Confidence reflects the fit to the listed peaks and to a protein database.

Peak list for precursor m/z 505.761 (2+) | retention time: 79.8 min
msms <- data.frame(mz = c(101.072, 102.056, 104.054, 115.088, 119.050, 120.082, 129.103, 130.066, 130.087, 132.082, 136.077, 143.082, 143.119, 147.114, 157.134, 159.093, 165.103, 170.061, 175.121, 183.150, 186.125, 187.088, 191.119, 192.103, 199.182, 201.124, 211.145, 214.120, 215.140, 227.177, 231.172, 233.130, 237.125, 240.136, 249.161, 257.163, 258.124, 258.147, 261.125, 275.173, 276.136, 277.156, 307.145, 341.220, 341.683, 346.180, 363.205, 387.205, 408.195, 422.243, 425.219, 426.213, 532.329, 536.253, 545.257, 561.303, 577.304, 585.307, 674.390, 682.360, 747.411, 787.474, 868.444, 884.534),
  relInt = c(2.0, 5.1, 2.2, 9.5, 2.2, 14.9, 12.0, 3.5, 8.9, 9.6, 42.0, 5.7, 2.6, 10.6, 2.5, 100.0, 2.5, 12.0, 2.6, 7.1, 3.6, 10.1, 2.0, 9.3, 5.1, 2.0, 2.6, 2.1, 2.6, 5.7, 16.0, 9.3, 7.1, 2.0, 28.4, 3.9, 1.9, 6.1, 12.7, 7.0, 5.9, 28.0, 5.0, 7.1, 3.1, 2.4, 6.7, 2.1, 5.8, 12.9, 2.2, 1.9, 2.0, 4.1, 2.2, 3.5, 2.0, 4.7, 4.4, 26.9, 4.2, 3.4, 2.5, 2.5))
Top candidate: AAWPYFQK (0.99)
Modified residues: none | Explained intensity: 58% | Backbone bonds with an ion: 6 of 7 | Source protein: Peroxisomal hydratase-dehydrogenase-epimerase (FOX2, A0A1D8PJ13) | Residues the ladder does not order: none
Peak identities: 147.114 [y1]; 275.173 [y2]; 422.243 [y3]; 585.307 [y4]; 682.360 [y5]; 341.683 [y5(2+)]; 868.444 [y6]; 143.082 [b2]; 426.213 [b4]; 129.103 [y1-H2O]; 130.087 [y1-NH3]; 257.163 [y2-H2O]; 258.147 [y2-NH3]; 115.088 [a2]; 233.130 [internal PY-CO]; 258.124 [internal AW]; 261.125 [internal PY]; 276.136 [internal FQ]; 408.195 [internal PYF]; 536.253 [internal PYFQ]; 101.072 [Q immonium]; 120.082 [F immonium]; 136.077 [Y immonium]; 159.093 [W immonium]

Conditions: Sample: Candida albicans. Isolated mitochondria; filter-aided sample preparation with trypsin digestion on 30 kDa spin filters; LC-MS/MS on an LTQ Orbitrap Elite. The sample: material: isolated mitochondria; extract: FASP trypsin digest. Cleaved with trypsin. Spectra from LTQ Orbitrap Elite, fragmentation method HCD.